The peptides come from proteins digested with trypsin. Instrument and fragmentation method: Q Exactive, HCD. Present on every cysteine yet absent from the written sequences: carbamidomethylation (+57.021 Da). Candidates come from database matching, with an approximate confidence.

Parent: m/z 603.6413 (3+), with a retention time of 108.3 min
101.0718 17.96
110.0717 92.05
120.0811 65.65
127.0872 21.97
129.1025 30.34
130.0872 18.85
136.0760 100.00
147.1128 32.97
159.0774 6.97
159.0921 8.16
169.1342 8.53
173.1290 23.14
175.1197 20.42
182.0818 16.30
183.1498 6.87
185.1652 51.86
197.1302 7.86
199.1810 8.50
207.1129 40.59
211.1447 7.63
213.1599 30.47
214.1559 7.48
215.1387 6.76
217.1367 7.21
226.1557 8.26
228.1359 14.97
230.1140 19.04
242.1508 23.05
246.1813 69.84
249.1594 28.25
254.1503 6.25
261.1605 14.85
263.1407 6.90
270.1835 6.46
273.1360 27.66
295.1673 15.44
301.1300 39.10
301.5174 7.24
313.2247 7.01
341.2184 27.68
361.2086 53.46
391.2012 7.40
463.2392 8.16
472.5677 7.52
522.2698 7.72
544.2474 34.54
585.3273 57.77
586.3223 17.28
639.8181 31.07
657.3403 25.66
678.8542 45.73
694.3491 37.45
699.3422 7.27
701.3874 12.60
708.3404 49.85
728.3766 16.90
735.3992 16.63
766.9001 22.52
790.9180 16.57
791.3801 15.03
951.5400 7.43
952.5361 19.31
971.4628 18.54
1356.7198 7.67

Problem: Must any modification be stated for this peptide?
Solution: No modifications to list.

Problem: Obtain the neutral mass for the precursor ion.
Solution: 1807.902 Da, from (m/z − 1.00728) × 3.

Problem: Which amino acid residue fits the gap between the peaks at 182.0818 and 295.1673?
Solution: The match is leucine or isoleucine (L/I): gap 113.0855, residue mass 113.0841.

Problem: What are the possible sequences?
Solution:
1. HYTAAIALDAHNHVLY, confident

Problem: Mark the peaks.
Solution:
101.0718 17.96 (?)
110.0717 92.05 (immonium H)
120.0811 65.65 (?)
127.0872 21.97 (?)
129.1025 30.34 (?)
130.0872 18.85 (?)
136.0760 100.00 (immonium Y)
147.1128 32.97 (?)
159.0774 6.97 (?)
159.0921 8.16 (?)
169.1342 8.53 (?)
173.1290 23.14 (?)
175.1197 20.42 (?)
182.0818 16.30 (y1)
183.1498 6.87 (?)
185.1652 51.86 (?)
197.1302 7.86 (?)
199.1810 8.50 (?)
207.1129 40.59 (?)
211.1447 7.63 (?)
213.1599 30.47 (?)
214.1559 7.48 (?)
215.1387 6.76 (?)
217.1367 7.21 (?)
226.1557 8.26 (?)
228.1359 14.97 (?)
230.1140 19.04 (?)
242.1508 23.05 (?)
246.1813 69.84 (?)
249.1594 28.25 (?)
254.1503 6.25 (?)
261.1605 14.85 (?)
263.1407 6.90 (?)
270.1835 6.46 (?)
273.1360 27.66 (a2)
295.1673 15.44 (y2)
301.1300 39.10 (b2)
301.5174 7.24 (?)
313.2247 7.01 (?)
341.2184 27.68 (?)
361.2086 53.46 (?)
391.2012 7.40 (?)
463.2392 8.16 (?)
472.5677 7.52 (?)
522.2698 7.72 (?)
544.2474 34.54 (b5)
585.3273 57.77 (?)
586.3223 17.28 (?)
639.8181 31.07 (b12^2+)
657.3403 25.66 (b6)
678.8542 45.73 (?)
694.3491 37.45 (?)
699.3422 7.27 (b13-H2O^2+)
701.3874 12.60 (?)
708.3404 49.85 (b13^2+)
728.3766 16.90 (b7)
735.3992 16.63 (?)
766.9001 22.52 (?)
790.9180 16.57 (?)
791.3801 15.03 (?)
951.5400 7.43 (?)
952.5361 19.31 (?)
971.4628 18.54 (?)
1356.7198 7.67 (?)